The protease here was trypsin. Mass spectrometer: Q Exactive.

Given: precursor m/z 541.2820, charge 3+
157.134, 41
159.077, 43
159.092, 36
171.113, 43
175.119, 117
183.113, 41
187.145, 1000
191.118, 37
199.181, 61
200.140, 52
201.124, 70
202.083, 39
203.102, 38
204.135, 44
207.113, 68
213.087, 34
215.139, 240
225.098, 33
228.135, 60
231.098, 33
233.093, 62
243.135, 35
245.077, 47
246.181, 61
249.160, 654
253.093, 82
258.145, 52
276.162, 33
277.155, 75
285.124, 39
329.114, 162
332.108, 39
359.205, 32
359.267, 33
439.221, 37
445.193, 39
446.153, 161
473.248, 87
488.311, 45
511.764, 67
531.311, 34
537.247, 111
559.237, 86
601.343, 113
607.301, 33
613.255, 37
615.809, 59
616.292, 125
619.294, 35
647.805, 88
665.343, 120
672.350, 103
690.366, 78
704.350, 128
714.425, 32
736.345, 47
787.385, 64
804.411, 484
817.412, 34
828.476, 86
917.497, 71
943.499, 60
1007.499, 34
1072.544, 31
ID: TILGTEDNIKNM[Oxidation]TR (almost certain, 99%)
Mods: oxidation on M12
Formula: C66H116N20O25S
Precursor mass error: +6.2 ppm
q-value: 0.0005
Order not shown by the fragments: T1-I2, T5-E6, D7-I9, N11-M12
Identified fragments: 175.119: y1, 187.145: a2, 203.102: y3-H2O²⁺, 215.139: b2, 276.162: y2, 359.205: y3-CH4SO, 473.248: y4-CH4SO, 537.247: y4, 601.343: y5-CH4SO, 615.809: y11-CH4SO²⁺, 619.294: y10²⁺, 647.805: y11²⁺, 665.343: y5, 672.350: y12-CH4SO²⁺, 704.350: y12²⁺, 714.425: y6-CH4SO, 828.476: y7-CH4SO, 943.499: y8-CH4SO, 1007.499: y8, 1072.544: y9-CH4SO